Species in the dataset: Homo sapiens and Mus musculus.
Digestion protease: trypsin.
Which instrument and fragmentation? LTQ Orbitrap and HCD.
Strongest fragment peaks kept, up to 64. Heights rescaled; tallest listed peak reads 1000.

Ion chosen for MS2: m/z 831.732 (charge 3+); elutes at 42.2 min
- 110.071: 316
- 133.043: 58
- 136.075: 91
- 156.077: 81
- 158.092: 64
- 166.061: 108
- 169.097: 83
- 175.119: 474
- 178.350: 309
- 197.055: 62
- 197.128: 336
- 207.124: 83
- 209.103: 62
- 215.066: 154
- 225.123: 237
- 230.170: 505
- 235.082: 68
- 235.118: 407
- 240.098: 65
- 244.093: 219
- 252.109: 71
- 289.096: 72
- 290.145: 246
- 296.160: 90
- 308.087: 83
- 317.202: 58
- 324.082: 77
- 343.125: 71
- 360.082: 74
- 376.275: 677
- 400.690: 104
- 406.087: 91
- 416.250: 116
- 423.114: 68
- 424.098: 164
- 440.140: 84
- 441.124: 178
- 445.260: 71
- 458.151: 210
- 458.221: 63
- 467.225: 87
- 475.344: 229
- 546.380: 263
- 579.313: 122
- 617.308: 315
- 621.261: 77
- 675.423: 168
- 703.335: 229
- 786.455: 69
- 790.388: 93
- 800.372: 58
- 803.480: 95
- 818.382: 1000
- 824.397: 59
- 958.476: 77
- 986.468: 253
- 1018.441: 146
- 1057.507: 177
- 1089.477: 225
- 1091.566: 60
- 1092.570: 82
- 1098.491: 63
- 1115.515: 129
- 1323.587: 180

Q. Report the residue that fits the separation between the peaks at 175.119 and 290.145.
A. The residue matching the gap of 115.026 is aspartate (D), residue mass 115.027.

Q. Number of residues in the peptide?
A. 22 residues.

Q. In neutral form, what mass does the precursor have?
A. 2492.174 Da. Working: subtract the proton mass 1.00728 from the m/z, then multiply by 3.

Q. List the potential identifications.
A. (tmt)-SQGDSNPAAIPHAAEDIQGDDR
Match confidence: 99%

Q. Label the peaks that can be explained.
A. {"immonium H": 110.071, "y1-NH3": 158.092, "y1": 175.119, "cleaved tag": 230.170, "y2": 290.145, "b1": 317.202, "b2": 445.260, "b4": 617.308, "PHAAED internal": 621.261, "y6": 703.335, "a6": 790.388, "b6-H2O": 800.372, "b6": 818.382, "a8": 958.476, "b8": 986.468, "y9": 1018.441, "b9": 1057.507, "y10": 1089.477, "y12": 1323.587}

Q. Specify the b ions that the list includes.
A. b1, b2, b4, b6, b8 and b9.

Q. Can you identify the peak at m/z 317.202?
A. The m/z 317.202 peak is b1, meaning the first residue (S), charge 1+.